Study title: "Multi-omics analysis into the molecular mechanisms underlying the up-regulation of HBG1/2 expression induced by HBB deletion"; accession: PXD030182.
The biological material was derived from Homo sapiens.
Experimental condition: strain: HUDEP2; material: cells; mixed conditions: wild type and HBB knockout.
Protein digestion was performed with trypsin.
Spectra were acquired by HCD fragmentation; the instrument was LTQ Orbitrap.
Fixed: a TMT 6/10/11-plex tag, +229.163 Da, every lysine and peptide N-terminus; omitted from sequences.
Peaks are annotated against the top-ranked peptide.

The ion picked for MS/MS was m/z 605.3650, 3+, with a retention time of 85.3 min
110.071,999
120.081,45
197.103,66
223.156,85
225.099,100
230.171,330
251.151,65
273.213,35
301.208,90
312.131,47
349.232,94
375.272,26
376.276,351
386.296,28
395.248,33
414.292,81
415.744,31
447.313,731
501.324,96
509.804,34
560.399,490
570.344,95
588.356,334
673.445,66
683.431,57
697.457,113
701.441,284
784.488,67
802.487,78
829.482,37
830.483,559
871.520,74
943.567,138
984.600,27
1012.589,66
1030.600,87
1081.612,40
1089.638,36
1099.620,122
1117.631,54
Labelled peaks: 110.071 = immonium H; 197.103 = int(SH-CO); 223.156 = int(HL-CO); 225.099 = int(SH); 230.171 = intact tag; 251.151 = int(HL); 273.213 = a1; 301.208 = b1; 312.131 = int(SSH); 349.232 = y4²⁺; 376.276 = y1; 386.296 = a2; 414.292 = b2; 447.313 = y2; 501.324 = b3; 560.399 = y3; 570.344 = b4-H2O; 588.356 = b4; 673.445 = a5; 683.431 = b5-H2O; 697.457 = y4; 701.441 = b5; 784.488 = y5; 802.487 = a6; 830.483 = b6; 871.520 = y6; 943.567 = b7; 984.600 = y7; 1012.589 = b8-H2O; 1030.600 = b8; 1089.638 = a9; 1099.620 = b9-H2O; 1117.631 = b9
Possible sequences:
1. ALSSLELSSHLAK | 99%
PTMs: only the fixed ones
Formula: C75[13C]8H142N18[15N]2O24
Monoisotopic mass: 1813.0715 Da
Precursor mass error: +0.9 ppm
Explained intensity: 96%
Bonds covered: 12 of 12
Taxon: Homo sapiens
Measured neutral mass: 1813.073 Da
Order not shown by the fragments: none